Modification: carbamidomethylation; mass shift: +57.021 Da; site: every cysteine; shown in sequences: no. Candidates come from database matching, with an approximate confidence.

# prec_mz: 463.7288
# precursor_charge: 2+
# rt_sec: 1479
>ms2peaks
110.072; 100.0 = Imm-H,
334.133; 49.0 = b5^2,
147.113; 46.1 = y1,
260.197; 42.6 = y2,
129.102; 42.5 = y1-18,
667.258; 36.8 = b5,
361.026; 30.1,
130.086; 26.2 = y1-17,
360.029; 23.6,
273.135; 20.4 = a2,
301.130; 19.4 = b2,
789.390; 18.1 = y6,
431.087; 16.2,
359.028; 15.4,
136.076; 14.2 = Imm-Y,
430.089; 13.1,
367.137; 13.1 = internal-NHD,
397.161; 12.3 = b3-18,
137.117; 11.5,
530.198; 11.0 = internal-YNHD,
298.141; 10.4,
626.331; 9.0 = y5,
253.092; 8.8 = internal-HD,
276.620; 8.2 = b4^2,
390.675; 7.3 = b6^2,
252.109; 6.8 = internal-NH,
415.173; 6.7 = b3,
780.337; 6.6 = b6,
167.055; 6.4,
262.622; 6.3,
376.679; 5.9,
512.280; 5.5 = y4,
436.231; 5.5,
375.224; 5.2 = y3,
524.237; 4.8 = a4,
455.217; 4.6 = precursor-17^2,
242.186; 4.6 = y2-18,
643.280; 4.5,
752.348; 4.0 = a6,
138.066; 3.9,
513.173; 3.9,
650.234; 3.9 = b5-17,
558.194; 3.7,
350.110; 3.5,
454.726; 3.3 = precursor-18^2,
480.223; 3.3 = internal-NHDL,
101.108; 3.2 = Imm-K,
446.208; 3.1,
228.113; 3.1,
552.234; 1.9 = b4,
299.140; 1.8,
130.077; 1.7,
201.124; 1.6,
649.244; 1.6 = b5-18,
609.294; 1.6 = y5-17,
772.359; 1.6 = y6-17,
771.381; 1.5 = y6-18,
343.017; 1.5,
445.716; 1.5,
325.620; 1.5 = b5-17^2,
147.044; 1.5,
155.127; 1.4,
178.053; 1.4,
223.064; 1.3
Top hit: HYNHDLK [secure]
Modifications: none; Mass error: +2.6 ppm; Cleavages seen: 6 of 6; Protein match: Fibroleukin (FGL2, Q14314); Location: 348-354; Protein's organism: Homo sapiens

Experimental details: The sample derives from Homo sapiens. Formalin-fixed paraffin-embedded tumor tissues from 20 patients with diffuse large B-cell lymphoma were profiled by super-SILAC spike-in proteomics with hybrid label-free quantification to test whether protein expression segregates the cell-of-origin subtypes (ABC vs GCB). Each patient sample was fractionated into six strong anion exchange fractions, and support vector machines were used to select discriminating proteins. Conditions of this sample: material: formalin-fixed paraffin-embedded tumor tissue; clinical group: diffuse large B-cell lymphoma; mixed: patient tumor and super-SILAC cell line standard; extract: tryptic peptides, strong anion exchange fractionation. The protein sample was treated with trypsin for digestion. Fragmentation | HCD.